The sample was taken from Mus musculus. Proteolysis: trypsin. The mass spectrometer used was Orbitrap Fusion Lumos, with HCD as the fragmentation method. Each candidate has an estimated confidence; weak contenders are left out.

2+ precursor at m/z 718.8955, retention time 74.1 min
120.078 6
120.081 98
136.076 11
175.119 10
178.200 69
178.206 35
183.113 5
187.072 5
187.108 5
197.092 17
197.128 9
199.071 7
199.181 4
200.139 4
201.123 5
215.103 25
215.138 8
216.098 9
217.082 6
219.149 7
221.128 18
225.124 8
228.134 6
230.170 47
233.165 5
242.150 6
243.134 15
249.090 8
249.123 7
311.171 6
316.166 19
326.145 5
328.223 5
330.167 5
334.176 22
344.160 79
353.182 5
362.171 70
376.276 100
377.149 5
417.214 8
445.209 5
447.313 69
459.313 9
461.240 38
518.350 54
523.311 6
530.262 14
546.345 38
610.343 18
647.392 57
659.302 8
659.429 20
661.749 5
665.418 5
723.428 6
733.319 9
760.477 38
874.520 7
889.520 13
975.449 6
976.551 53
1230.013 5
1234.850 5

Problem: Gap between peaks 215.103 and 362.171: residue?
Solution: The interval measures 147.068 and matches phenylalanine (F), residue mass 147.068.

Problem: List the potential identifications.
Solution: (+42.01)-ATFVSELEAAK(+229.16)
Reliability: confident
Next best: none

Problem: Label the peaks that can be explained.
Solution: 376.276 = y1, 447.313 = y2, 518.350 = y3, 647.392 = y4, 760.477 = y5, 889.520 = y6, 976.551 = y7, 215.103 = b2, 362.171 = b3, 461.240 = b4, 197.092 = b2-H2O, 344.160 = b3-H2O, 530.262 = b5-H2O, 659.302 = b6-H2O, 187.108 = a2, 334.176 = a3, 199.071 = int SE-H2O, 215.138 = int EL-CO, 217.082 = int SE, 221.128 = int TF-CO, 225.124 = int EL-H2O, 243.134 = int EL, 249.123 = int TF, 330.167 = int SEL, 120.081 = F immonium, 230.170 = whole tag

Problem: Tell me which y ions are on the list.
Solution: y1, y2, y3, y4, y5, y6 and y7.

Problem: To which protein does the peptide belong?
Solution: Transcriptional adapter 1 (Tada1, Q99LM9), residues 2 to 12.

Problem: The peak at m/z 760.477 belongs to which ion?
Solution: Ion y5 is the peak at m/z 760.477: the last 5 residues (LEAAK), charge 1+.